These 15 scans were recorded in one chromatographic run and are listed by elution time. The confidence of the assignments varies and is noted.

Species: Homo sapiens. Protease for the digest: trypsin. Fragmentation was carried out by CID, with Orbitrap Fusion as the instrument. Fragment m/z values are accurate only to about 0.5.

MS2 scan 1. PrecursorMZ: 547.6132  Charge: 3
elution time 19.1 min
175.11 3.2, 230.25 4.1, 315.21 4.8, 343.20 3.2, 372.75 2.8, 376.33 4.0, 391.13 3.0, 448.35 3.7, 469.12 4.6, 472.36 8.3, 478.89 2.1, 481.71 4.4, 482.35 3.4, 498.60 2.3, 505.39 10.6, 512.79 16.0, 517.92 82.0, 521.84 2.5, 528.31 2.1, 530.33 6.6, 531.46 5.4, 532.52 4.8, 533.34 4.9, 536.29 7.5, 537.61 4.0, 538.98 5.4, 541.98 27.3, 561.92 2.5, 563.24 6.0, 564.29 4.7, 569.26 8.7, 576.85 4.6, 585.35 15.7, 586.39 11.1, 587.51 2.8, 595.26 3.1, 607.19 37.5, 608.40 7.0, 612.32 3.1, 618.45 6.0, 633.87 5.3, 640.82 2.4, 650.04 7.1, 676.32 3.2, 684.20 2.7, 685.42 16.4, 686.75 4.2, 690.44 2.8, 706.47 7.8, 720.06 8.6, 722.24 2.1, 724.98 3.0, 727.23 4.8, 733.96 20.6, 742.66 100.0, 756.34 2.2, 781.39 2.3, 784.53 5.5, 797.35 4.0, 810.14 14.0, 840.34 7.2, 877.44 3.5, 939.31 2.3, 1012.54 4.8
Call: (tmt)-IENVVLDANC(cam)SR + a sodium ion in place of a proton (+21.982 Da) (site open) - 0.90
Species: Homo sapiens
Interpreted peaks: y1 = 175.11, y6++ = 372.75, b2 = 472.36, y8++ = 478.89, b7++ = 517.92, y9++ = 528.31, y4 = 536.29, prec-H2O+++ = 541.98, y10++ = 585.35, y5 = 607.19, b4 = 685.42, b10++ = 690.44, b11++ = 733.96, b5 = 784.53

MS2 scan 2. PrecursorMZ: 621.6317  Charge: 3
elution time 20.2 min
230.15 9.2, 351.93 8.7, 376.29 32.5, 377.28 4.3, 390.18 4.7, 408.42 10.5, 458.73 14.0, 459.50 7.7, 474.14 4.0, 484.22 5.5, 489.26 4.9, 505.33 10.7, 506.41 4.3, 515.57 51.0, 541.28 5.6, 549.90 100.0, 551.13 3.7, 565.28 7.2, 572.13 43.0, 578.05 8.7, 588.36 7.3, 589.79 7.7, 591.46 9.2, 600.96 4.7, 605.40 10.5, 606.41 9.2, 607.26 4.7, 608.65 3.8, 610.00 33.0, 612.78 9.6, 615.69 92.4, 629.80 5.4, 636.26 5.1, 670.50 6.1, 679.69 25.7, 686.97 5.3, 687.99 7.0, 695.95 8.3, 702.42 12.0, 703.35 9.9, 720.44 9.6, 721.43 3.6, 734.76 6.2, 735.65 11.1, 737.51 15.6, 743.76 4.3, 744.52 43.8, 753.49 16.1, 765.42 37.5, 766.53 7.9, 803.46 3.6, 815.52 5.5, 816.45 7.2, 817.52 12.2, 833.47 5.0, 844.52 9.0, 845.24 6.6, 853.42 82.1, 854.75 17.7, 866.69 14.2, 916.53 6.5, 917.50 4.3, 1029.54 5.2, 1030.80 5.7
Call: (tmt)-C(cam)VFEMPNENDK(tmt) plus a sodium ion in place of a proton (+21.982 Da), site not determined - 0.90
Species: Homo sapiens
Interpreted peaks: y1 = 376.29, y1 isotope = 377.28, b1 = 390.18, y6++ = 484.22, b2 = 489.26, y7++ = 549.90, y3-NH3 = 588.36, y3 = 605.40, prec-H2O+++ = 615.69, b8++ = 629.80, b3 = 636.26, b9++ = 686.97, y9++ = 687.99, y10++ = 737.51, b10++ = 744.52, b4 = 765.42, b4 isotope = 766.53

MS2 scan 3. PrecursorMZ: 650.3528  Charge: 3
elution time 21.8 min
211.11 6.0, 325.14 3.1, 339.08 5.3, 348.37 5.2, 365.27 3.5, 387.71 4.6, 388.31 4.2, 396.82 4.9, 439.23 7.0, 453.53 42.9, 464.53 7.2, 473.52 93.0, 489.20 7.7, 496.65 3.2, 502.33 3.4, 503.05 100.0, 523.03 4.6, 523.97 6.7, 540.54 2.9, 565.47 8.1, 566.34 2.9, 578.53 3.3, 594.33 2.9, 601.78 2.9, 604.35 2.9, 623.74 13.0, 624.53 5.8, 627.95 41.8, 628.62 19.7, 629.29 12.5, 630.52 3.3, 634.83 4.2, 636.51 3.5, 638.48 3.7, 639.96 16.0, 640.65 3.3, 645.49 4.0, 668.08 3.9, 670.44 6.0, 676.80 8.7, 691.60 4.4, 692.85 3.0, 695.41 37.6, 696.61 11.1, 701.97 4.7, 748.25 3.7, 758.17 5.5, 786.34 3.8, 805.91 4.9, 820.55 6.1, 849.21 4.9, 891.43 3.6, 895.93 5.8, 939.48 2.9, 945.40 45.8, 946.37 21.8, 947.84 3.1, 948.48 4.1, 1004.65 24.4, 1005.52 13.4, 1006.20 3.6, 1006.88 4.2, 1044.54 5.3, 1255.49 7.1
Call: (tmt)-HGGTIPIVPT(-h2o)AEFQDR - 0.30; else (tmt)-HGGTIPIVPTAE(-h2o)FQDR - 0.05
Interpreted peaks (first sequence): b7++ or a3 = 453.53, y8++ = 473.52, b8++ = 503.05, y9++ = 523.03, y4 = 565.47, y4 isotope = 566.34, y11++ = 627.95, b11++ = 628.62, b5 = 695.41, y8 = 945.40, y8 isotope = 946.37, b8 = 1004.65, b8 isotope = 1005.52, y9 = 1044.54

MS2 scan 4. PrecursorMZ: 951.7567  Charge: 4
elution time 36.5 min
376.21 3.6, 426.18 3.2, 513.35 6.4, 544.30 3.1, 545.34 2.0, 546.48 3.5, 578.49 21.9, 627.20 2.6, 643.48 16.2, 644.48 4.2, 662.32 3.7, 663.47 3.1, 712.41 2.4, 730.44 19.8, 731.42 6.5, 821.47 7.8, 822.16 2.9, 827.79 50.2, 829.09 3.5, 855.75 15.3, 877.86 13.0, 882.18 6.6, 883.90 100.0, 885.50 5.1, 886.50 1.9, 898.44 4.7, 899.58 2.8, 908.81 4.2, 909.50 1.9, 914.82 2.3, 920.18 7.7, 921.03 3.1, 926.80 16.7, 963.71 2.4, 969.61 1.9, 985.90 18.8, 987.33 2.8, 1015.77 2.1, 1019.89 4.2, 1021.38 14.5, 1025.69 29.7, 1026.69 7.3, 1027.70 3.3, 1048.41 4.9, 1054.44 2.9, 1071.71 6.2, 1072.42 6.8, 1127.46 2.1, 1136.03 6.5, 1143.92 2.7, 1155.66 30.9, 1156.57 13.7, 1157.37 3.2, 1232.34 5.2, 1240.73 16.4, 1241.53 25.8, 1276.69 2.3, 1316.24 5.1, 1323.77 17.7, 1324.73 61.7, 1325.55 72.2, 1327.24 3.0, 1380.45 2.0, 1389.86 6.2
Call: (tmt)-NSLVSPAQEPAPLQTAMEPQTTVVHNATDGIK(tmt) at M+1 - 0.70; else (tmt)-NSLVSPAQEPAPLQTAMEPQTTVVHN(deam)ATDGIK(tmt) - 0.10
Interpreted peaks (first sequence): b3 = 544.30, y3 = 546.48, b9++ = 578.49, b4 = 643.48, b5-H2O = 712.41, b5 = 730.44, b5 isotope = 731.42, y21+++ = 827.79, y14++ = 855.75, y23-H2O+++ or y23-NH3+++ = 877.86, y23+++ = 883.90, b7 = 898.44, b7 isotope = 899.58, y24+++ = 926.80, y16++ = 985.90, y17++ = 1021.38, y27+++ = 1025.69, y18++ = 1071.71, b9 = 1155.66, b9 isotope = 1156.57, y21++ = 1240.73, b11 = 1323.77, y23++ = 1324.73

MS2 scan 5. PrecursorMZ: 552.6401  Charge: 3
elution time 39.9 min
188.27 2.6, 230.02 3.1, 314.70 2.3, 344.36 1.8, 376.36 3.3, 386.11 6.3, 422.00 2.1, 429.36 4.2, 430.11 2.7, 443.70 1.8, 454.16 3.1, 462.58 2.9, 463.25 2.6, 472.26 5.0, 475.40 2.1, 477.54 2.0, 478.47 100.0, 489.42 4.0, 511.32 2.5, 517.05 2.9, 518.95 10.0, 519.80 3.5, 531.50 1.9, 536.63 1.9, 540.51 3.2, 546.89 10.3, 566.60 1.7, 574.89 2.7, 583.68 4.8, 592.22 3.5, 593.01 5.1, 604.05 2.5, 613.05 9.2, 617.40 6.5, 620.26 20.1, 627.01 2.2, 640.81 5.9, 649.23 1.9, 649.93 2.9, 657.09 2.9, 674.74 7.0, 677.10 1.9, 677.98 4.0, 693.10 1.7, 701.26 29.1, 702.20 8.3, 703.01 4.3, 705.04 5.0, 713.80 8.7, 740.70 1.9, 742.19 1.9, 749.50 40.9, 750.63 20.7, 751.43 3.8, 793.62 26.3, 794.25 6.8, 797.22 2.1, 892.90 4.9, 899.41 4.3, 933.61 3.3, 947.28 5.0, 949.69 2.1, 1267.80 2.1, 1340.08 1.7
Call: (tmt)-LENDIAEIMK(tmt) + a sodium ion in place of a proton (+21.982 Da) (site open) - 0.90
Species: Homo sapiens
Interpreted peaks: y1 = 376.36, y4++ = 386.11, b2-H2O = 454.16, b2 = 472.26, y6++ = 478.47, b7++ = 518.95, prec-H2O+++ = 546.89, y8++ = 593.01, y3 = 620.26, b9++ = 640.81, b4 = 701.26, b4 isotope = 702.20

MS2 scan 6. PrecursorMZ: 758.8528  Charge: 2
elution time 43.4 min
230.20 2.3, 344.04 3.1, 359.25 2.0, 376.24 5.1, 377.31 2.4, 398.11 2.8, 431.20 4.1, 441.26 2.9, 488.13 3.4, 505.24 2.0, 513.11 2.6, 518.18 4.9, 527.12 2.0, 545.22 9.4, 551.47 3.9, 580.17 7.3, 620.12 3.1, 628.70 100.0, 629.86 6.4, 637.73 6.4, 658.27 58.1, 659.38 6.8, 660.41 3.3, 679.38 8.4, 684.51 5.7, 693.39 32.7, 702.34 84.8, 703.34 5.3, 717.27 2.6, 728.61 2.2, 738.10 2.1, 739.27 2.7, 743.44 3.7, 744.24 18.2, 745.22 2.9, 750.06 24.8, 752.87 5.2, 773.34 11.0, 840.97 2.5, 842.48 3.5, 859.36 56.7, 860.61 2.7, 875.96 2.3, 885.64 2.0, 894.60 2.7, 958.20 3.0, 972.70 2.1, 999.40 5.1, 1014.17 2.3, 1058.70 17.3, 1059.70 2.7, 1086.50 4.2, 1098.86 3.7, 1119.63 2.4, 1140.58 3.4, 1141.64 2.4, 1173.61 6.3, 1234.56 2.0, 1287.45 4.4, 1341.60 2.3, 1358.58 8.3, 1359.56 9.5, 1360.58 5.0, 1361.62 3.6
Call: (tmt)-NSSPEDLFDEI and a sodium ion in place of a proton (+21.982 Da), position not fixed by the fragments - 0.90
Species: Homo sapiens
Interpreted peaks: b1 = 344.04, y3 = 398.11, b2 = 431.20, b3 = 518.18, y4-H2O = 527.12, y4 = 545.22, y5 = 658.27, y5 isotope = 659.38, b5 = 744.24, b5 isotope = 745.22, prec-H2O++ = 750.06, y6 = 773.34, b6 = 859.36, y8 = 999.40, y9 = 1086.50, b8 = 1119.63, y10 = 1173.61, b9 = 1234.56

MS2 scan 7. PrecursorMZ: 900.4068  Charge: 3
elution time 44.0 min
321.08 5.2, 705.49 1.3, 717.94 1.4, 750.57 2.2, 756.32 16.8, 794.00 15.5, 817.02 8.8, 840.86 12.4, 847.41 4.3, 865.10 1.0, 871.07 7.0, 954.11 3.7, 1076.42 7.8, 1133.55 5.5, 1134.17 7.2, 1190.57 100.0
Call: (tmt)-NPTDAYQLNYDMHNPFDIC(cam)AA - 0.90
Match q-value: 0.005
Species: Homo sapiens
Order taken from the database: N1-Q7, L8-N14, P15-F16, C19-A21
Interpreted peaks: y3 = 321.08, y14++ = 840.86, b14++ = 954.11, b16++ = 1076.42, b17++ = 1133.55

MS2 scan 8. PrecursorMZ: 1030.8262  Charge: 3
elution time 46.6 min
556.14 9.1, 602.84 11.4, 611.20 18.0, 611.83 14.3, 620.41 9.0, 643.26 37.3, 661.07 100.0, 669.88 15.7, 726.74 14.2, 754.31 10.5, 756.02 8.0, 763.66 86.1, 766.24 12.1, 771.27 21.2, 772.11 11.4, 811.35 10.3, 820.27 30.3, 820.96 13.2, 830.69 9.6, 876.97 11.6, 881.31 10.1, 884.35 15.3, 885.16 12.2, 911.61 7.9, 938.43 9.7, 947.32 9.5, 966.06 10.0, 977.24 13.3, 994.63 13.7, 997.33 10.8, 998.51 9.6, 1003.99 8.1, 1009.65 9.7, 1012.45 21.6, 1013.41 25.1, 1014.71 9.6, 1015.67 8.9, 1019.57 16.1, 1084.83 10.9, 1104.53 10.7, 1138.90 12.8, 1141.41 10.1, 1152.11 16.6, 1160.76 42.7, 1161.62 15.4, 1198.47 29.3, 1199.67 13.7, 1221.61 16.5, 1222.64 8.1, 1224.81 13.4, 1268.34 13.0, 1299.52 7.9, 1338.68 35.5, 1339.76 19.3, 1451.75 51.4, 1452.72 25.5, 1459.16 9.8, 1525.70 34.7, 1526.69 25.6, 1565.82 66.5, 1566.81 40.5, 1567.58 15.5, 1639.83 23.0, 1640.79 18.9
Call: (tmt)-GAFNFDQETVINPETGEQIQSW(diox)YR - 0.85
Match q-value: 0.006
Species: Homo sapiens
Order taken from the database: G1-D6, T9-V10, P13-E14, W22-Y23
Interpreted peaks: y3 = 556.14, y4 = 643.26, y5-NH3 or y12-H2O++ = 754.31, y12++ = 763.66, y5 = 771.27, y5 isotope = 772.11, y13++ = 820.27, y14++ = 876.97, b6 = 881.31, y6 = 884.35, b15++ = 947.32, y16++ = 977.24, b7 = 1009.65, y7 = 1012.45, b18++ = 1104.53, y8 = 1141.41, b19++ = 1160.76, y9 = 1198.47, b9-H2O = 1221.61, b9-H2O isotope = 1222.64, b20++ = 1224.81, b21++ = 1268.34, y10 = 1299.52, b10 = 1338.68, b10 isotope = 1339.76, b11 = 1451.75, b11 isotope = 1452.72, b23++ = 1459.16, y12 = 1525.70, y12 isotope = 1526.69, b12 = 1565.82, b12 isotope = 1566.81, y13 = 1639.83, y13 isotope = 1640.79

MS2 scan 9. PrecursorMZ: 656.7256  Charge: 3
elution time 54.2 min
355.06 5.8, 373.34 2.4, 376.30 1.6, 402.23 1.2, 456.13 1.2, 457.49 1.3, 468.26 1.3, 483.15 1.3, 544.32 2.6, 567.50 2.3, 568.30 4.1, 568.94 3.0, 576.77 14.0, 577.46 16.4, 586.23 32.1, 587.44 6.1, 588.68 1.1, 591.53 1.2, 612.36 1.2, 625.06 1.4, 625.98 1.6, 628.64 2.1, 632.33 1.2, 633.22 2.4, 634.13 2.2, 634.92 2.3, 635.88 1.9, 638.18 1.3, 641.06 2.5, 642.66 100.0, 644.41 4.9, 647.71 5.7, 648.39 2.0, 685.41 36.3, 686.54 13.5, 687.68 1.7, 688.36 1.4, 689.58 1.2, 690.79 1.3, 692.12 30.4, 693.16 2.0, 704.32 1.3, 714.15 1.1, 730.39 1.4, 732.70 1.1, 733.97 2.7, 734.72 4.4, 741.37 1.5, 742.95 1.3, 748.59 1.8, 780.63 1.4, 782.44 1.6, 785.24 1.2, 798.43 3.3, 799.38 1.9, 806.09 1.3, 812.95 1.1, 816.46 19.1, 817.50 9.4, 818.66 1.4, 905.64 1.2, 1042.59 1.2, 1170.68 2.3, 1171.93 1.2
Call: (tmt)-LPTFGAPEQLVD(-h2o)LK(tmt) - 0.85
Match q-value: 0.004
Species: Homo sapiens
Order taken from the database: L1-F4, G5-A6, P7-Q9, D12-K14
Interpreted peaks: y8++ or b9-H2O++ = 576.77, y3 = 586.23, y10++ = 641.06, b10++ = 642.66, y4 = 685.41, y4 isotope = 686.54, b11++ = 692.12, b6 = 816.46, b6 isotope = 817.50, b9 = 1170.68

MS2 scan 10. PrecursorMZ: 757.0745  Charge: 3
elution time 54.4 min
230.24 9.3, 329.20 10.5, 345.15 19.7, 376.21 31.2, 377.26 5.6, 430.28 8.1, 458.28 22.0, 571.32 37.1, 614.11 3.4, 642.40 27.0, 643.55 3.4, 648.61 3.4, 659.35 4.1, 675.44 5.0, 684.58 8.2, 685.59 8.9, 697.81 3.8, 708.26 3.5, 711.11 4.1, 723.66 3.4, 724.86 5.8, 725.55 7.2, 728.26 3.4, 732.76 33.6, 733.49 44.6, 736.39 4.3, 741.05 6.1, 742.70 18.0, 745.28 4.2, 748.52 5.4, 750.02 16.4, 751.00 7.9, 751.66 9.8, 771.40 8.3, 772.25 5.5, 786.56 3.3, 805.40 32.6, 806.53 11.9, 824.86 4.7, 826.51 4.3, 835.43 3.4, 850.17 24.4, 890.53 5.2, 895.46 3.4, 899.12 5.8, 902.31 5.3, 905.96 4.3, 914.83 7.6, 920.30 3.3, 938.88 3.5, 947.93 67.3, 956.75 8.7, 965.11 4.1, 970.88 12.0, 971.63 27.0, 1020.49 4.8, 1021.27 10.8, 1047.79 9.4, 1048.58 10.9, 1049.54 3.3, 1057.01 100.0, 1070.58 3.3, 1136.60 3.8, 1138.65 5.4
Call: none found

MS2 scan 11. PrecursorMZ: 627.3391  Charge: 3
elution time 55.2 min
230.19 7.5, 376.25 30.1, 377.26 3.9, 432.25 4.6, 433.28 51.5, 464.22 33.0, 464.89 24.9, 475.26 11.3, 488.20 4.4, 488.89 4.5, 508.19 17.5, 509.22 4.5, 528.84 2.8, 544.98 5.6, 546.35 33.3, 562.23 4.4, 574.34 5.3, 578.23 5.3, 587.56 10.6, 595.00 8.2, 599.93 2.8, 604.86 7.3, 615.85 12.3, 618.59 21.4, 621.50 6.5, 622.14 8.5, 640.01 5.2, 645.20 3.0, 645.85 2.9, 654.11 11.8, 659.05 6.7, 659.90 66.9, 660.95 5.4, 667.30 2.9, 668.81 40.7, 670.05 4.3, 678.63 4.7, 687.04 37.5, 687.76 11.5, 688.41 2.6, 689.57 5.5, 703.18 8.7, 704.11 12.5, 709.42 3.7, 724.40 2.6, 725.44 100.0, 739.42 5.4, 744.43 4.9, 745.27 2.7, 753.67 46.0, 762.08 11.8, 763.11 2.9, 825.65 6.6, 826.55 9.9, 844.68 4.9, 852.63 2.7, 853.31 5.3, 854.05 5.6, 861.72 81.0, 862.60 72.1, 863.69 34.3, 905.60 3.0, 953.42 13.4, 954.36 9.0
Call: (tmt)-YDNMAELFAVVK(tmt), carrying a sodium ion in place of a proton (+21.982 Da) at an undetermined site - 0.40
Interpreted peaks: y1 = 376.25, y1 isotope = 377.26, y2 = 475.26, b6++ = 488.20, b2 = 508.19, b2 isotope = 509.22, y7++ = 528.84, y3 = 574.34, b8++ = 618.59, b3 = 622.14, b9++ = 654.11, y10++ = 687.04, b10++ = 703.18, y6 = 905.60

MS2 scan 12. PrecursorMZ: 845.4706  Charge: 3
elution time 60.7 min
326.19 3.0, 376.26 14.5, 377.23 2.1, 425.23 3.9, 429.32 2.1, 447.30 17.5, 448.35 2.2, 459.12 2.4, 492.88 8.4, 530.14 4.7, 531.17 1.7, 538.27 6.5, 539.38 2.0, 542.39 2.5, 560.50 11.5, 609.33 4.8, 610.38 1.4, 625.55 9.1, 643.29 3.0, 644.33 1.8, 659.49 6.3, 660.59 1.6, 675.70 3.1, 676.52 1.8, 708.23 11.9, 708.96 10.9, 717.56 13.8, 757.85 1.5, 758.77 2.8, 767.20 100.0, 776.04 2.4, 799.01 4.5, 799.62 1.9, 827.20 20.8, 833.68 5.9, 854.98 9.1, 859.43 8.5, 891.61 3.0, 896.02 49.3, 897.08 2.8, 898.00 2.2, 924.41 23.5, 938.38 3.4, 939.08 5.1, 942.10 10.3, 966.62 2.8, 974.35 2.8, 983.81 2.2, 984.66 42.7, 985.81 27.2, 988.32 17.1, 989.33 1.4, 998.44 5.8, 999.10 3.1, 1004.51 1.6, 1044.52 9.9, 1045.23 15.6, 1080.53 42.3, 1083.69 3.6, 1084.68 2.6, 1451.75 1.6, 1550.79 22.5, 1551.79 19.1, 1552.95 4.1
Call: (tmt)-TW(diox)GADVINMTTVPEVVLAK(tmt) - 0.80
Interpreted peaks: y1 = 376.26, y1 isotope = 377.23, y2-H2O = 429.32, y2 = 447.30, y2 isotope = 448.35, y7++ = 492.88, y3 = 560.50, b9++ = 625.55, y10++ = 643.29, y4 = 659.49, y4 isotope = 660.59, y11++ = 708.96, b11-H2O++ = 717.56, b12-H2O++ = 767.20, b12++ = 776.04, y7-H2O = 966.62, y7 = 984.66, y7 isotope = 985.81, b16++ = 988.32, b7 = 1004.51, b17++ = 1044.52, b18++ = 1080.53, y8 = 1083.69, y8 isotope = 1084.68, b11 = 1451.75, b12 = 1550.79, b12 isotope = 1551.79

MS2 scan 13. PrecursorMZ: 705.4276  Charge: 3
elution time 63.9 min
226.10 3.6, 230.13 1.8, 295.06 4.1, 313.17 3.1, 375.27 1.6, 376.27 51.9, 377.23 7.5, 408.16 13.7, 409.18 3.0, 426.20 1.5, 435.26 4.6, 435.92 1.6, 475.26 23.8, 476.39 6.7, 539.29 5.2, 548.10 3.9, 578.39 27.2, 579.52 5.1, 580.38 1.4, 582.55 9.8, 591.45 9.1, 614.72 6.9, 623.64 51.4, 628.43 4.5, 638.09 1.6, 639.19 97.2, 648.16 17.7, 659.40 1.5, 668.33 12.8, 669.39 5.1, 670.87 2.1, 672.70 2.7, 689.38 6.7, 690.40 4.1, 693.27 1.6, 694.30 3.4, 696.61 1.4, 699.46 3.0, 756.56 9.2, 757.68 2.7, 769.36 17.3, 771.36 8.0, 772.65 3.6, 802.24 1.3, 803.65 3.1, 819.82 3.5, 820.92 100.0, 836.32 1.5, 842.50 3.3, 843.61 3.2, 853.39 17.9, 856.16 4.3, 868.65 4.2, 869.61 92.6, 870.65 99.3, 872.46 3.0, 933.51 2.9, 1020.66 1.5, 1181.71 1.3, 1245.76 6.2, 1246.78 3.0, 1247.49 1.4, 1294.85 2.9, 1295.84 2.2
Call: (tmt)-AITIAGIPQSIIECVK(tmt) - 0.99
Species: Homo sapiens
Order taken from the database: A1-I4, A5-G6, P8-Q9, I12-E13
Interpreted peaks: y1 = 376.27, y1 isotope = 377.23, b9++ = 548.10, y3 = 578.39, y3 isotope = 579.52, b10-H2O++ = 582.55, b10++ = 591.45, y9++ = 623.64, b4 = 628.43, b11-H2O++ = 639.19, b11++ = 648.16, y4-H2O = 689.38, b6 = 756.56, b6 isotope = 757.68, b13++ = 769.36, b14++ = 820.92, b7 = 869.61, y6 = 933.51, y7 = 1020.66, b10 = 1181.71, y9 = 1245.76, y9 isotope = 1246.78, b11 = 1294.85, b11 isotope = 1295.84

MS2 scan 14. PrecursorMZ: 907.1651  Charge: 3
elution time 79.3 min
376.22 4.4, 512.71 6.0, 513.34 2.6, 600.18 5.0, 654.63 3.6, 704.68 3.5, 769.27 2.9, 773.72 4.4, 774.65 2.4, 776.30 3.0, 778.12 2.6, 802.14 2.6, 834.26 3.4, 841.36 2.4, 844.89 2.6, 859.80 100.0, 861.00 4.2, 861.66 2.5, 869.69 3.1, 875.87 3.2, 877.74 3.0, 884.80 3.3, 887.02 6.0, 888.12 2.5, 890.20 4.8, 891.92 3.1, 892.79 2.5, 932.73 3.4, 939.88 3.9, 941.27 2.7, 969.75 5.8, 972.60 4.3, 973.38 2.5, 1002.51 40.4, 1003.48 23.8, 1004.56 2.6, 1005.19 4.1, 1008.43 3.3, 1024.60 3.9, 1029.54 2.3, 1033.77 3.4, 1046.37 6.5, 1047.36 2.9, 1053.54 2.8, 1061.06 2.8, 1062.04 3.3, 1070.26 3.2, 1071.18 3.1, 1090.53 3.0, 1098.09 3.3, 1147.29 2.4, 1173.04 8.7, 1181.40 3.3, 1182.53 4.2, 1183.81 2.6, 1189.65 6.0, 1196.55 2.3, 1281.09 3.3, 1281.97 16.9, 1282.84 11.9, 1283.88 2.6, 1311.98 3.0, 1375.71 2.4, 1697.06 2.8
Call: (tmt)-LQELQVLEEVLGDPELTGEK(tmt) with a sodium ion in place of a proton (+21.982 Da); the site is not settled - 0.90
Species: Homo sapiens
Interpreted peaks: y1 = 376.22, b3 = 600.18, y12++ = 769.27, y5 = 776.30, b5 = 841.36, b13++ = 859.80, y15++ = 939.88, b15++ = 972.60, y7 = 1002.51, y7 isotope = 1003.48, b7 = 1053.54, b19++ = 1173.04, b8 = 1182.53, y9 = 1196.55

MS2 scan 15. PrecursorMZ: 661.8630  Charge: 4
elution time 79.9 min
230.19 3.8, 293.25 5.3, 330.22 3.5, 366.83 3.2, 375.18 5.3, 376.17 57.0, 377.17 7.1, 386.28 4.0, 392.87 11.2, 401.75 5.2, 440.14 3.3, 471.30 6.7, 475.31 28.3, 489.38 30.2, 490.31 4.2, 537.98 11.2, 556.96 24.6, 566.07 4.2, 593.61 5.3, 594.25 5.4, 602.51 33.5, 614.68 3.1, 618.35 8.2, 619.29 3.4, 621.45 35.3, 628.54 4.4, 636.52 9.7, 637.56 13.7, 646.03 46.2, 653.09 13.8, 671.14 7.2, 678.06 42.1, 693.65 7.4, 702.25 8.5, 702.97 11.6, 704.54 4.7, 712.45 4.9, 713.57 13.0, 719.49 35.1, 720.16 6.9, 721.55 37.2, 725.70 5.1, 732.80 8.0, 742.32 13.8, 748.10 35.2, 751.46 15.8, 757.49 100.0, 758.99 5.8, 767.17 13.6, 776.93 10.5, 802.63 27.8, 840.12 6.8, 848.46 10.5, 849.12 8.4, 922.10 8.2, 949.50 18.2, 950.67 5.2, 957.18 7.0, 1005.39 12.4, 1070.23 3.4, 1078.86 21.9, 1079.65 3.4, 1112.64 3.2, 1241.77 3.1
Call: unidentified